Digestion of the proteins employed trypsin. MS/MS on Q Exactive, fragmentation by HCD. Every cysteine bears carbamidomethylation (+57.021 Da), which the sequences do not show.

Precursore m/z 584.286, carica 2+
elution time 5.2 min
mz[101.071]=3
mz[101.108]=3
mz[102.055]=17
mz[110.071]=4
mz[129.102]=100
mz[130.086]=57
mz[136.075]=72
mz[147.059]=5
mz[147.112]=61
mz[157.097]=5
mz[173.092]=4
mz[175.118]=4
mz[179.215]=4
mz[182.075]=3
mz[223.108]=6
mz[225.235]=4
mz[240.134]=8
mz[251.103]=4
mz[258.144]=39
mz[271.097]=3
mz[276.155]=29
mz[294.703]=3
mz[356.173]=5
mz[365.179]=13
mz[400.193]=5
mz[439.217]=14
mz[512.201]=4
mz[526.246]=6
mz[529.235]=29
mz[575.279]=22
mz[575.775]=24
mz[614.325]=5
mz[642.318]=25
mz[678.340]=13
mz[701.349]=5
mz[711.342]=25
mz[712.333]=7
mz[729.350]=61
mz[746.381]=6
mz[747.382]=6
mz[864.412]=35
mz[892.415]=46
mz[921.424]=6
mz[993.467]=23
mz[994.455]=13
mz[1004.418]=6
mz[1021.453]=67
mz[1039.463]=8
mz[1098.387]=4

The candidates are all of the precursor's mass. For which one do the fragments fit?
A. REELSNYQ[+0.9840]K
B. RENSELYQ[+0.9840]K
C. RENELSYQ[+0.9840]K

Answer: C (RENELSYQ[+0.9840]K). b and y ions with a match: 7 for A, 8 for B and 11 for C.

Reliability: almost certain
Annotated peaks: 101.108 [imm K], 102.055 [imm E], 129.102 [y1-H2O], 130.086 [y1-NH3], 136.075 [imm Y], 147.112 [y1], 223.108 [SY-CO internal], 251.103 [SY internal], 258.144 [y2-H2O], 276.155 [y2], 356.173 [b6-H2O^2], 365.179 [b6^2], 400.193 [b3], 439.217 [y3], 526.246 [y4], 529.235 [b4], 575.279 [p-H2O^2], 575.775 [p-NH3^2], 614.325 [a5], 642.318 [b5], 711.342 [b6-H2O], 729.350 [b6], 864.412 [y7-H2O], 892.415 [b7], 993.467 [a8], 1004.418 [b8-NH3], 1021.453 [b8]